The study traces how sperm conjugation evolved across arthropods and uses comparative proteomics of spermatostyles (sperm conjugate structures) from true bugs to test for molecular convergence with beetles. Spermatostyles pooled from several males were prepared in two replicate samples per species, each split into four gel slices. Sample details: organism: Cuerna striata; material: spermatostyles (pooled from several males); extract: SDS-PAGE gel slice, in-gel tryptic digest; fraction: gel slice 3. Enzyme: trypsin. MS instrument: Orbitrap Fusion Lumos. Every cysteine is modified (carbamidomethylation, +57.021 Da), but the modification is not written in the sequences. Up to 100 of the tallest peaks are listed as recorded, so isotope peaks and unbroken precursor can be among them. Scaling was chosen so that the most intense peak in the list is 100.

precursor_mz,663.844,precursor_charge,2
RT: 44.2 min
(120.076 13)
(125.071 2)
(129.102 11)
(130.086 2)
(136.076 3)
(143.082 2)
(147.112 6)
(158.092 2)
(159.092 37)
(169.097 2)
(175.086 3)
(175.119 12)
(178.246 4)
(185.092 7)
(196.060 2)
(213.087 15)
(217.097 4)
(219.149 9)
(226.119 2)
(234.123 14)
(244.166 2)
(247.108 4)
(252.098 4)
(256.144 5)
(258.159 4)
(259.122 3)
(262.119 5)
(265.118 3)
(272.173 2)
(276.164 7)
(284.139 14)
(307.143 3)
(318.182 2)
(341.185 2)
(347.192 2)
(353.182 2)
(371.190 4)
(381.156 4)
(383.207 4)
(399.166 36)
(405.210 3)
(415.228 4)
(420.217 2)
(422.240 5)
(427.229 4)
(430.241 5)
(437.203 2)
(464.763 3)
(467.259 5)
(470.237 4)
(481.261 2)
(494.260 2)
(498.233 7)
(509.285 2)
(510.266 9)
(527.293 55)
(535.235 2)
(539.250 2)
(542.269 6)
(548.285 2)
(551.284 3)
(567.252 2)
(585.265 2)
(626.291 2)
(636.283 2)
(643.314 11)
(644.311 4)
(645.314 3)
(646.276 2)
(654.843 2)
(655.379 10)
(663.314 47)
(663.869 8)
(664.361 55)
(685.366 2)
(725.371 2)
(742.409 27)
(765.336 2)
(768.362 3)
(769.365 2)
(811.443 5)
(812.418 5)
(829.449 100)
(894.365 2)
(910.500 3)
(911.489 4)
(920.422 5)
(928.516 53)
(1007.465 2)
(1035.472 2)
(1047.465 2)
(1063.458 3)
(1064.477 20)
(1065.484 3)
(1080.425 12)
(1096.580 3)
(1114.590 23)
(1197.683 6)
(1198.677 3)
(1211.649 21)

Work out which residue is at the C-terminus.
Arginine, symbol R.

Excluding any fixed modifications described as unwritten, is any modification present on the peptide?
Negative.

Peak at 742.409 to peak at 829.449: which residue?
The gap amounts to 87.040; the matching residue is serine (S) at residue mass 87.032.

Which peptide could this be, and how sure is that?
DPWVSSKPPASR
Confidence: confident

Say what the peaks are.
158.092 y1-NH3 | 159.092 immonium W | 169.097 PA internal | 175.119 y1 | 185.092 a2 | 213.087 b2 | 256.144 PW-CO internal | 284.139 PW internal | 353.182 PPAS internal | 381.156 b3-H2O | 383.207 PWV internal | 399.166 b3 | 415.228 y8^2 | 430.241 y4 | 464.763 y9^2 | 470.237 a4 | 498.233 b4 | 509.285 y5-H2O | 510.266 y5-NH3 | 527.293 y5 | 567.252 b5-H2O | 585.265 b5 | 654.843 precursor-H2O^2 | 655.379 y6 | 685.366 PWVSSK internal | 742.409 y7 | 811.443 y8-H2O | 812.418 y8-NH3 | 829.449 y8 | 910.500 y9-H2O | 911.489 y9-NH3 | 928.516 y9 | 1096.580 y10-H2O | 1114.590 y10 | 1211.649 y11

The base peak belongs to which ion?
Identity of m/z 829.449: y8 - the last 8 residues (SSKPPASR), charge 1+.